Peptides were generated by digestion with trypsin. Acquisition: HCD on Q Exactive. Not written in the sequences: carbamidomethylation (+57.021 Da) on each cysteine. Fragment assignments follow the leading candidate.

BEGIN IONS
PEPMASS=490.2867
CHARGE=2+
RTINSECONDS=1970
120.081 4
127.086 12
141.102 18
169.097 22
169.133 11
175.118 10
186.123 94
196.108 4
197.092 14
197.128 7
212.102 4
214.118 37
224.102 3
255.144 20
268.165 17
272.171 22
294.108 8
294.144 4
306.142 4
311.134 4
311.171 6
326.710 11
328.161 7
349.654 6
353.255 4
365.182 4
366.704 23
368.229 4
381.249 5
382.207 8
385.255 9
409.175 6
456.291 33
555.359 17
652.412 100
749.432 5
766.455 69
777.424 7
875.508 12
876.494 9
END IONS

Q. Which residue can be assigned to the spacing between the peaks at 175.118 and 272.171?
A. A residue mass of 97.053, that of proline (P), matches the observed gap of 97.053.

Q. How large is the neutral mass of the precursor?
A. 978.559 Da, the result of (m/z minus 1.00728) times 2.

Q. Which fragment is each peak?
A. {"169.133": "PV-CO internal", "175.118": "y1", "186.123": "a2", "196.108": "b2-H2O", "197.092": "b2-NH3", "197.128": "PV internal", "212.102": "NP internal", "214.118": "b2", "255.144": "y2-NH3", "268.165": "PVA internal", "272.171": "y2", "311.134": "b3-NH3", "311.171": "VNP internal", "326.710": "y6^2", "328.161": "b3", "368.229": "y3-NH3", "381.249": "PVAL internal", "382.207": "NPVA internal", "385.255": "y3", "456.291": "y4", "555.359": "y5", "652.412": "y6", "749.432": "y7-NH3", "766.455": "y7"}

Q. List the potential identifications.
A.
#1 NVNPVALPR 99%

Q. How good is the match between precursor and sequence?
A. The expected m/z is 490.2878, making the error -2.3 ppm.

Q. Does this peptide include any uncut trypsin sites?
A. No, none.

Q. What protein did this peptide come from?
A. Cathepsin G (CTSG, P08311, Homo sapiens), residues 123 to 131.

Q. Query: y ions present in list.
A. y1, y2, y3, y4, y5, y6 and y7.